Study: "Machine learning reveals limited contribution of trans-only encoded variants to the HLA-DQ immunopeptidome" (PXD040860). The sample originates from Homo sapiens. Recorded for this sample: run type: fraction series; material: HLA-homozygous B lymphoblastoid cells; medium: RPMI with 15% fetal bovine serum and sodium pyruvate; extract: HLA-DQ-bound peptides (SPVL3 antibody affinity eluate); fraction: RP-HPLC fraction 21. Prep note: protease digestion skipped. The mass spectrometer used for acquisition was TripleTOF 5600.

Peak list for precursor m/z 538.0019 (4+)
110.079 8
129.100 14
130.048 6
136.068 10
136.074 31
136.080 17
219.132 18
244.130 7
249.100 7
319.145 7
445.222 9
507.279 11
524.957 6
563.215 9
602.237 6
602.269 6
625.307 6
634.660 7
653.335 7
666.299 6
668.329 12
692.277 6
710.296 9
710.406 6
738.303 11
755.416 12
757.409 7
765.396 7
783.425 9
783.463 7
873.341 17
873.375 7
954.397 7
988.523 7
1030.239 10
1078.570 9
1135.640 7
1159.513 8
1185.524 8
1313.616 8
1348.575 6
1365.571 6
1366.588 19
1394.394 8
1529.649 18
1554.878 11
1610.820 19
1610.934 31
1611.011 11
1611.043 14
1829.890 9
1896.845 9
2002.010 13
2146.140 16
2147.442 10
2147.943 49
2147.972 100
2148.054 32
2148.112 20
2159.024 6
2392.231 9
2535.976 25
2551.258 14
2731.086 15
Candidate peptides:
1. [Acetyl]-AHKQIYYSDKYFDEHY: highly likely
Mods: acetylation on the N-terminus; Monoisotopic mass: 2147.9589 Da; Intensity explained: 18%; Cleavages seen: 8 of 15; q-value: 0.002; Protein match: Cyclin-dependent kinases regulatory subunit 2 (CKS2, P33552); Protein positions: 2-17; Residues the ladder does not order: A1-Q4, S8-K10, D13-E14, H15-Y16
Peak identities: 136.074 (imm Y) | 319.145 (y2) | 507.279 (b4) | 563.215 (y4) | 602.269 (y9++) | 692.277 (y5-H2O) | 710.296 (y5) | 783.425 (b6) | 873.341 (y6) | 1348.575 (y10-H2O) | 1366.588 (y10) | 1529.649 (y11)